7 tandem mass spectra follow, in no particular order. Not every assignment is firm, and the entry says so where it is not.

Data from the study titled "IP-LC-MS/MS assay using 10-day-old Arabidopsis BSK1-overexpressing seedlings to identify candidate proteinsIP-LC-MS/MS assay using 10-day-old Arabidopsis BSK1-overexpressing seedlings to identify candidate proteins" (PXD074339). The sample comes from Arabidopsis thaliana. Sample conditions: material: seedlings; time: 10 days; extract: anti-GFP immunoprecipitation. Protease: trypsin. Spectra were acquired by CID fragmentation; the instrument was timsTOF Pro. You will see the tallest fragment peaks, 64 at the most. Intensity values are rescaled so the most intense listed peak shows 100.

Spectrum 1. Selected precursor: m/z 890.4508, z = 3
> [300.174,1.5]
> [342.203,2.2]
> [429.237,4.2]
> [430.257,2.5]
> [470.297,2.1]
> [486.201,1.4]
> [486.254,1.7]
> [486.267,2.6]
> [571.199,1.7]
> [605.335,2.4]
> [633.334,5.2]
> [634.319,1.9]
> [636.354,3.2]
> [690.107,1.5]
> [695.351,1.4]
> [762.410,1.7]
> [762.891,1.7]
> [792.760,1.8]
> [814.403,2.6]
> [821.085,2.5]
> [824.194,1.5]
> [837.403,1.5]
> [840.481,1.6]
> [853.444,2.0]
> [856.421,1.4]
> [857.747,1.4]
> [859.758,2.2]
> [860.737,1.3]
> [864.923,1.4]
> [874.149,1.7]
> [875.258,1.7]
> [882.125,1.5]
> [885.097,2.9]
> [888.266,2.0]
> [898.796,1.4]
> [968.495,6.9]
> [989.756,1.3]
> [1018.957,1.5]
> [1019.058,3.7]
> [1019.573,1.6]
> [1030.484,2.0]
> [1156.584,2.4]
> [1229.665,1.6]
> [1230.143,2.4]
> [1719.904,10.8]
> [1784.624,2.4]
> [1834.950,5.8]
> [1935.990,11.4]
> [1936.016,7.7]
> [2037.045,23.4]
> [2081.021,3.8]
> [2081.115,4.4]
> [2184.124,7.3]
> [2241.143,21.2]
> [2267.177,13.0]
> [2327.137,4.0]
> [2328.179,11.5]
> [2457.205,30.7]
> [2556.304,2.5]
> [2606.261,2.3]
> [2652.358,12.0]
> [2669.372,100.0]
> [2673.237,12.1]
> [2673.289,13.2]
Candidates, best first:
1) LVESGFTTDPVTIENK(cam)GSTPQTYK: long shot, 25%
2) LVESGFTTDPVTIE(cam)NKGSTPQTYK: long shot, 10%
The peaks do not settle the modification site.
Annotated peaks for the first candidate:
636.354: y5+
762.410: y13++
1719.904: y15+
1834.950: y16+
1935.990: y17+
968.495: y17++
2037.045: y18+
2184.124: y19+
2241.143: y20+
2328.179: y21+
2457.205: y22+
2556.304: y23+
342.203: b3+
429.237: b4+
486.254: b5+
633.334: b6+
605.335: a6+
2669.372: precursor+

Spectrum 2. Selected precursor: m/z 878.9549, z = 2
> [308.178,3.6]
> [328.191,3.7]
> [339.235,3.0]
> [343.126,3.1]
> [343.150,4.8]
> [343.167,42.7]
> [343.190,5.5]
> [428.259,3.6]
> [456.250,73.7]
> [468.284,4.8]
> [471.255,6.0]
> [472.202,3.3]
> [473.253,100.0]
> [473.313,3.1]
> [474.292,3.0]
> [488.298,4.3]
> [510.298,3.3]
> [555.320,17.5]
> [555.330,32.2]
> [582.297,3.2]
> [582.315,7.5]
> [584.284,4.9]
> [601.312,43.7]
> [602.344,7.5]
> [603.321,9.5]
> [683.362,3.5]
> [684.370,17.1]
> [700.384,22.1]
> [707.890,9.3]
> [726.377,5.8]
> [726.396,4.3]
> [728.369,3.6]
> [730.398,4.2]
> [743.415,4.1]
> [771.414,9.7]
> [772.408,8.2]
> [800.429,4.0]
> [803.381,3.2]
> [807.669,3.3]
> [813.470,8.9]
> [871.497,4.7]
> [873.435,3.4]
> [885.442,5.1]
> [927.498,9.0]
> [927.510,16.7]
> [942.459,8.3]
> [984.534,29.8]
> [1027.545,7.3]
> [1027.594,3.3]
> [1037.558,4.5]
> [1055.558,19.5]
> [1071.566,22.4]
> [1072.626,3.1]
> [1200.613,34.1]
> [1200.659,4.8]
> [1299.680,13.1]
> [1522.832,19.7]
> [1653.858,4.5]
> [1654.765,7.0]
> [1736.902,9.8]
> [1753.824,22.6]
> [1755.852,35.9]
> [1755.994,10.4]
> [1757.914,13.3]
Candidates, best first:
1) QRSGTATAGLQRND(cam)PK: long shot, 25%
2) QRSGTATAGLQRNDPK(cam): long shot, 10%
The peaks do not settle the modification site.
Annotated peaks for the first candidate:
927.510: y7+
984.534: y8+
601.312: b6+
1071.566: b11+
1037.558: y9-H2O+
728.369: y14-NH3++
584.284: b6-NH3+

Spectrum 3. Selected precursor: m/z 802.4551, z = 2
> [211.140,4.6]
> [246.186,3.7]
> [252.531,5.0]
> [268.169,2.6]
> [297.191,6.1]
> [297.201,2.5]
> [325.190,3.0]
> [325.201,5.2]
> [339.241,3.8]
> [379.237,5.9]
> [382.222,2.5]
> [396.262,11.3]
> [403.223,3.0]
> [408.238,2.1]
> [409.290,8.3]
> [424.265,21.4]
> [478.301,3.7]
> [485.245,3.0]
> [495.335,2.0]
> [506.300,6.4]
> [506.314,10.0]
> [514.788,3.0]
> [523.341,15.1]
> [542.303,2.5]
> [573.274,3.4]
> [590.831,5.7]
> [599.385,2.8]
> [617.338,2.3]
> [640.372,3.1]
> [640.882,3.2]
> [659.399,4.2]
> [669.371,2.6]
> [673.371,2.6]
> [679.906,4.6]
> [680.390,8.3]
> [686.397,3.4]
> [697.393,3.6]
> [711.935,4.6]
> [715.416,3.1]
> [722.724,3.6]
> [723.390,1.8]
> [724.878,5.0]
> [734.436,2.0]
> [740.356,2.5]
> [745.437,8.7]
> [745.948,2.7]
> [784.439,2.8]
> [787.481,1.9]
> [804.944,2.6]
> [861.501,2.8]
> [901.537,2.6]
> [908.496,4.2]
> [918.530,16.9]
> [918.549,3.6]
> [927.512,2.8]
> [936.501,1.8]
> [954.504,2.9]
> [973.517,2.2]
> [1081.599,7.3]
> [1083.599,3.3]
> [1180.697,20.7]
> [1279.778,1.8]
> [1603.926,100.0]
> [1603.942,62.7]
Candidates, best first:
1) (cam)-GPLVVYGTEGSKIVK: long shot, 35%
Annotated peaks:
246.186: y2+
861.501: y8+
918.530: y9+
1081.599: y10+
590.831: y11++
640.372: y12++
745.437: y14++
325.190: b3+
424.265: b4+
686.397: b6+
973.517: b9+
297.191: a3+
396.262: a4+
1603.926: precursor+

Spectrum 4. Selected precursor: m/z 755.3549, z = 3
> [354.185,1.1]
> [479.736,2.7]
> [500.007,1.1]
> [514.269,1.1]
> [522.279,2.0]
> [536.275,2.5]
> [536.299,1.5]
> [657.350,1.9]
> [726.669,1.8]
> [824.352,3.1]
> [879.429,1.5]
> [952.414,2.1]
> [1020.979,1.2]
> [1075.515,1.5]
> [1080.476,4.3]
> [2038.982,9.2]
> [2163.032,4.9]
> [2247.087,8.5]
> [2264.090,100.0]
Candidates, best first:
1) PQGPQQGHQILQQC(cam)C(cam)SELR: very likely, 90%
Annotated peaks:
824.352: y6+
952.414: y7+
1080.476: y8+
2038.982: y17+
479.736: b9++
536.275: b10++
1075.515: y18-NH3++
2264.090: precursor+

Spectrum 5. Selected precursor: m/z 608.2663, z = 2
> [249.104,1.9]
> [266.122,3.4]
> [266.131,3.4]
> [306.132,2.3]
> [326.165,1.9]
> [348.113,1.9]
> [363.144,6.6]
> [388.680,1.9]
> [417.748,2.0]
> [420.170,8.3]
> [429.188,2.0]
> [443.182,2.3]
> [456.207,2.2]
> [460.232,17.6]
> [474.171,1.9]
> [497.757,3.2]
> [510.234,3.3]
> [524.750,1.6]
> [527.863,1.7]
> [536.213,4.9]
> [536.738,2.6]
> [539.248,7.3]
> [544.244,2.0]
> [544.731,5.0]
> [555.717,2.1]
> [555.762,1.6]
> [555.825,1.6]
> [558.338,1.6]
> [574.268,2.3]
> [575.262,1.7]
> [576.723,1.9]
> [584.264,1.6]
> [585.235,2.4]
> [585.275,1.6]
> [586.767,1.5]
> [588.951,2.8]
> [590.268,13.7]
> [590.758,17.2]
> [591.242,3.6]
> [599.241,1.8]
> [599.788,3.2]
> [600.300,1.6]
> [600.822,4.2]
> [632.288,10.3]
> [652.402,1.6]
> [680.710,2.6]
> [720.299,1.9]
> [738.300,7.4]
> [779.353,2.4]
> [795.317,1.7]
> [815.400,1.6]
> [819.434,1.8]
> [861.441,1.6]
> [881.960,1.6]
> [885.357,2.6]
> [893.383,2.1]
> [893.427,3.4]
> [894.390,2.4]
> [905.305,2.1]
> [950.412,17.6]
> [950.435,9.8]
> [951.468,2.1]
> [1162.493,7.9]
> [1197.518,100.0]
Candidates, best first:
1) QHGGGFGDNGGGR: near certain, 99%
Annotated peaks:
460.232: y5+
575.262: y6+
632.288: y7+
779.353: y8+
893.383: y10+
950.412: y11+
544.244: y12++
266.122: b2+
584.264: b6+
249.104: b2-NH3+
363.144: b4-NH3+
420.170: b5-NH3+
738.300: b8-H2O+
894.390: y10+ 13C

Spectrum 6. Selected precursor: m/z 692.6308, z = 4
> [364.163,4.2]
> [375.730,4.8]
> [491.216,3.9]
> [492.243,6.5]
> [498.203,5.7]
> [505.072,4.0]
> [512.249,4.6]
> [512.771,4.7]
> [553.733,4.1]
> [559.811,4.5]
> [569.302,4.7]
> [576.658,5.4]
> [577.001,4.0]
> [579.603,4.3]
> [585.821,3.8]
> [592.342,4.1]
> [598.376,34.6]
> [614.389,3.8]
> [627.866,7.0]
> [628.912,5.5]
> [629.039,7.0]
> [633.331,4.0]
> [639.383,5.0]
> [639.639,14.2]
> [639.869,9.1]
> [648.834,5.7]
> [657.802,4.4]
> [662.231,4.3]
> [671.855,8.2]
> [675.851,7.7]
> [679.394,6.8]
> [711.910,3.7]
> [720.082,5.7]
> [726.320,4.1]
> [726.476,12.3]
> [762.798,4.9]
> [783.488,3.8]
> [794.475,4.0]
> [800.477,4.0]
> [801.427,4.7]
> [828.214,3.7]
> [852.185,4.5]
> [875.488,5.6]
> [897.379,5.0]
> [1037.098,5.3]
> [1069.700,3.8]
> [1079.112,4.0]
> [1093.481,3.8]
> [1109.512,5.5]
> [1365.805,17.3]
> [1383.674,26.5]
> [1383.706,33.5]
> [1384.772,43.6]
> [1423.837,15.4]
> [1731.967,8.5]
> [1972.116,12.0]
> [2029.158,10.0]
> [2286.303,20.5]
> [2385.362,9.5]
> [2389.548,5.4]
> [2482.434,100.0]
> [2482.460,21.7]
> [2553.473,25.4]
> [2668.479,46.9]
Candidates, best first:
1) VDAPVEKPAKFYPAEDVK(cam)KPLVNR: long shot, 10%
2) VDAPVEKPAK(cam)FYPAEDVKKPLVNR: long shot, 10%
3) VDAPVEK(cam)PAKFYPAEDVKKPLVNR: long shot, 5%
The peaks do not settle the modification site.
Annotated peaks for the first candidate:
598.376: y5+
726.476: y6+
627.866: y10++
711.910: y12++
2029.158: y17+
1079.112: y18++
2286.303: y19+
2385.362: y20+
2482.434: y21+
2553.473: y22+
2668.479: y23+

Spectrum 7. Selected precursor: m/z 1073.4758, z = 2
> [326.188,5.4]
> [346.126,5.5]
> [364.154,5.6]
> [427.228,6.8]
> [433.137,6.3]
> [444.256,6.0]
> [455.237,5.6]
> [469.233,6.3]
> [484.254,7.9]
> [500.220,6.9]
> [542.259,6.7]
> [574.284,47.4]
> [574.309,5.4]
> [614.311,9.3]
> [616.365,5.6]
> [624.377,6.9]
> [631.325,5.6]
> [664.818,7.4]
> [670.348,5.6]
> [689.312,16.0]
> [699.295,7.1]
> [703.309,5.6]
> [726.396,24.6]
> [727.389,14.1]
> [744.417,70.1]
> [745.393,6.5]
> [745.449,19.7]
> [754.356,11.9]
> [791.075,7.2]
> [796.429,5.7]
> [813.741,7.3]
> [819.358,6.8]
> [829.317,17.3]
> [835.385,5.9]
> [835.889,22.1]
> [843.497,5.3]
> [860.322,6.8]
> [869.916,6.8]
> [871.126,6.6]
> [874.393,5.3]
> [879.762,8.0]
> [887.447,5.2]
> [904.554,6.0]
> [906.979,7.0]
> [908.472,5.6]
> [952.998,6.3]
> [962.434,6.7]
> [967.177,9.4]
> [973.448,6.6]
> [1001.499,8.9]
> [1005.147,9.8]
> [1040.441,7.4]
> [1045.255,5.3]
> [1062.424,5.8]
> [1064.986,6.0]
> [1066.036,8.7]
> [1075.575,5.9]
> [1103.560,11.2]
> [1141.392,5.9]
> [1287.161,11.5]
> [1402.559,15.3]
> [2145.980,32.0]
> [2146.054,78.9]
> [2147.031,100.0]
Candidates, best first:
1) LFALNGQPNEEDEDPLESE: toss-up, 60%
Annotated peaks:
689.312: y6+
1062.424: y9+
1402.559: y12+
744.417: b7+
346.126: y3-H2O+
726.396: b7-H2O+
727.389: b7-NH3+